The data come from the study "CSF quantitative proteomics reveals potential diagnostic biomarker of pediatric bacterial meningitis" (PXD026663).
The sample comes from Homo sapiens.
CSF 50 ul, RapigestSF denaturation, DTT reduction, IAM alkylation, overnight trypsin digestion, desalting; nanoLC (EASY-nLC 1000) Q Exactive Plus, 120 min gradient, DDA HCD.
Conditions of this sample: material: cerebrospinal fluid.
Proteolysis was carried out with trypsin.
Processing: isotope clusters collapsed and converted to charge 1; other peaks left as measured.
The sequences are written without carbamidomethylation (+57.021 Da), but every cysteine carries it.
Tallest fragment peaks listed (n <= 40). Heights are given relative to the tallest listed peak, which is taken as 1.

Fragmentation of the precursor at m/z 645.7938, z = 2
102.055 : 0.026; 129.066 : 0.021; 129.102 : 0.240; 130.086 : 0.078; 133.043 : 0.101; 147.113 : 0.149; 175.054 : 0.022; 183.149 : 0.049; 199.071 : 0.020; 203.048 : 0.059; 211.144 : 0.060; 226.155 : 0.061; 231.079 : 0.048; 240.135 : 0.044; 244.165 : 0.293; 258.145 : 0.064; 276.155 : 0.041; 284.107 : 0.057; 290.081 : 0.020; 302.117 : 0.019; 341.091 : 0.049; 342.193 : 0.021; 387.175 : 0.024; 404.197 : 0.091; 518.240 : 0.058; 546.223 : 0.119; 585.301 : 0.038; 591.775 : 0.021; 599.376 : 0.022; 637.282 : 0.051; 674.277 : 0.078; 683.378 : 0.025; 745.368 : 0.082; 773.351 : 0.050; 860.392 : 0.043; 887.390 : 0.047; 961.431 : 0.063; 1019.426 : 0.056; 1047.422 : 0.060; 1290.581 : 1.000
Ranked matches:
1. M(+15.99)T(-18.01)VTDQVNCPK, probability 0.85
Formula: C52H87N15O19S2
Calculated mass: 1289.5744 Da
Intensity explained: 80%
Precursor neutral mass: 1289.573 Da
Residues the ladder does not order: M1-T2
Peak labels: 129.10 y(1)-H2O, 130.09 y(1)-NH3, 133.04 imm(C(cam)), 147.11 y(1), 226.16 y(2)-H2O, 231.08 b(2), 244.17 y(2), 387.18 y(3)-NH3, 404.20 y(3), 518.24 y(4), 546.22 b(5), 637.28 precursor-NH3^2, 674.28 b(6), 745.37 y(6), 773.35 b(7), 860.39 y(7), 887.39 b(8), 961.43 y(8), 1019.43 a(9), 1047.42 b(9), 1290.58 precursor